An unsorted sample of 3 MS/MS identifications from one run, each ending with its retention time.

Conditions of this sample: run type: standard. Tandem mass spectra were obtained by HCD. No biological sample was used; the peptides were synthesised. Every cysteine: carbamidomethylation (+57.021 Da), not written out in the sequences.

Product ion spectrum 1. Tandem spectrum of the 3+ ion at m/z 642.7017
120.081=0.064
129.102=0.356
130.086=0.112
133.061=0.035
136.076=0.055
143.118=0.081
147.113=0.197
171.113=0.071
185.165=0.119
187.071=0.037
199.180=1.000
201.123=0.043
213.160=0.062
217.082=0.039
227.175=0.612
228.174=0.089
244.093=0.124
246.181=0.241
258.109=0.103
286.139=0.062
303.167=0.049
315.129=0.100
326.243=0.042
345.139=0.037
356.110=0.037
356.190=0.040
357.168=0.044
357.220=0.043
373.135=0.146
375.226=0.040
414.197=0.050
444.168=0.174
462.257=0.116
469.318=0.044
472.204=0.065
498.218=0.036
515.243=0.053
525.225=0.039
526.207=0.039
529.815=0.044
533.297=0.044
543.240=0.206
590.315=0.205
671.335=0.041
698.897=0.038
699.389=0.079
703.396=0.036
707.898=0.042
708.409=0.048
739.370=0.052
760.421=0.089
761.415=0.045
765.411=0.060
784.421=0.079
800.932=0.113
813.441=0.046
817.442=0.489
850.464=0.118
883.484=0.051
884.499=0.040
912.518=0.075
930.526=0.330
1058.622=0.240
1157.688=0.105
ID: ILVADQEVKIGGIGASEVK (almost certain)
What each peak is: y1-H2O at 129.102, y1-NH3 at 130.086, int(VA-CO) at 143.118, y1 at 147.113, int(VA) at 171.113, int(LV-CO) at 185.165, int(AD) at 187.071, a2 at 199.180, int(LV) at 213.160, int(SE) at 217.082, b2 at 227.175, int(DQ) at 244.093, y2 at 246.181, int(QE) at 258.109, int(VAD) at 286.139, int(ADQ) at 315.129, b3 at 326.243, int(GASE) at 345.139, int(DQE) at 373.135, y3 at 375.226, int(VADQ) at 414.197, y4 at 462.257, int(DQEV) at 472.204, y11++ at 529.815, y5 at 533.297, y6 at 590.315, y14-H2O++ at 698.897, y14-NH3++ at 699.389, y7 at 703.396, y14++ at 707.898, y8 at 760.421, y15++ at 765.411, y16++ at 800.932, y9 at 817.442, y17++ at 850.464, y10-H2O at 912.518, y10 at 930.526, y11 at 1058.622, y12 at 1157.688
RT: 38.3 min

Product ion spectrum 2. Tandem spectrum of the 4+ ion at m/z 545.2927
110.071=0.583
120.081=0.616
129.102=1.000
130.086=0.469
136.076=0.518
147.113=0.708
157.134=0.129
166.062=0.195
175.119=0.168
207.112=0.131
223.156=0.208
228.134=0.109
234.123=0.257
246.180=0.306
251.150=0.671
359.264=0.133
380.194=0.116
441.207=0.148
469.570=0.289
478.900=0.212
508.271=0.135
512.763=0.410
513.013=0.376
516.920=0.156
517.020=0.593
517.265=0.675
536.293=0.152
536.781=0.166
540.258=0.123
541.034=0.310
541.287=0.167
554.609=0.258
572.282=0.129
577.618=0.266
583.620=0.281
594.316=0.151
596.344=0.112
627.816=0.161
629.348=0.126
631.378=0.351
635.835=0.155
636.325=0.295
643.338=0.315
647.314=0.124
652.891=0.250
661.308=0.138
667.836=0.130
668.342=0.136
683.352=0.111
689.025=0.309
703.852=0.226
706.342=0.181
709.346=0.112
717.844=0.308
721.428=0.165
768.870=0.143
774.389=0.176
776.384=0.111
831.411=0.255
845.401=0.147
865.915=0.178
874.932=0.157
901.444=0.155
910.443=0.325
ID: LHEENNHLRQYLNSALVK (almost certain)
What each peak is: immonium H at 110.071, y1-H2O at 129.102, y1-NH3 at 130.086, immonium Y at 136.076, y1 at 147.113, a2 at 223.156, int(LN) at 228.134, y2 at 246.180, b2 at 251.150, y3 at 359.264, b3 at 380.194, b11+++ at 478.900, y17++++ at 517.020, precursor-NH3++++ at 541.034, precursor-NH3++++ M+1 at 541.287, b13+++ at 554.609, b9++ at 572.282, b14+++ at 583.620, y10++ at 596.344, y6 at 631.378, b10++ at 636.325, y16+++ at 643.338, y11++ at 652.891, y17+++ at 689.025, b11++ at 717.844, b12++ at 774.389, b13++ at 831.411, b14-H2O++ at 865.915, b14++ at 874.932, b15-H2O++ at 901.444, b15++ at 910.443
RT: 31.8 min

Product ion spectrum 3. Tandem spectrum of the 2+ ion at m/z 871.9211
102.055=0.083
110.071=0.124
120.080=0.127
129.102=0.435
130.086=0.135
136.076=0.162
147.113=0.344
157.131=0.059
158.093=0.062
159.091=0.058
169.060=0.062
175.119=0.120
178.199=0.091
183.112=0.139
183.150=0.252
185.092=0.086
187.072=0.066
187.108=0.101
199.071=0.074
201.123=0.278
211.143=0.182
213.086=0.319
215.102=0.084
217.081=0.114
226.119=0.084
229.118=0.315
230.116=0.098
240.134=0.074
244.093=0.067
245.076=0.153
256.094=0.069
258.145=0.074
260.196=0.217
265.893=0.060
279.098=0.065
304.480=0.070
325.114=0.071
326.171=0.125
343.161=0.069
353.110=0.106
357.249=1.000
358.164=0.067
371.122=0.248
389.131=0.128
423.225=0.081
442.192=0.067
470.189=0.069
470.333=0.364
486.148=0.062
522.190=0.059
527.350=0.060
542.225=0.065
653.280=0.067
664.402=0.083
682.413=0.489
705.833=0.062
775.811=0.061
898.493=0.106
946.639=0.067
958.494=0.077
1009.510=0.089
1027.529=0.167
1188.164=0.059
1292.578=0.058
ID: LDEGSDVESEPDLPLK (almost certain)
What each peak is: immonium E at 102.055, y1-H2O at 129.102, y1-NH3 at 130.086, y1 at 147.113, int(EG-H2O) at 169.060, int(LP-CO) at 183.150, int(PD-CO) at 185.092, int(EG) at 187.072, int(DV-CO) at 187.108, int(ES-H2O) at 199.071, a2 at 201.123, int(LP) at 211.143, int(PD) at 213.086, int(DV) at 215.102, int(ES) at 217.081, b2 at 229.118, int(DE) at 245.076, y2 at 260.196, int(PDL) at 326.171, y3 at 357.249, b3 at 358.164, int(DEGS) at 389.131, int(PDLP) at 423.225, y4 at 470.333, y6-H2O at 664.402, y6 at 682.413, y8 at 898.493, y9-H2O at 1009.510, y9 at 1027.529
RT: 36.7 min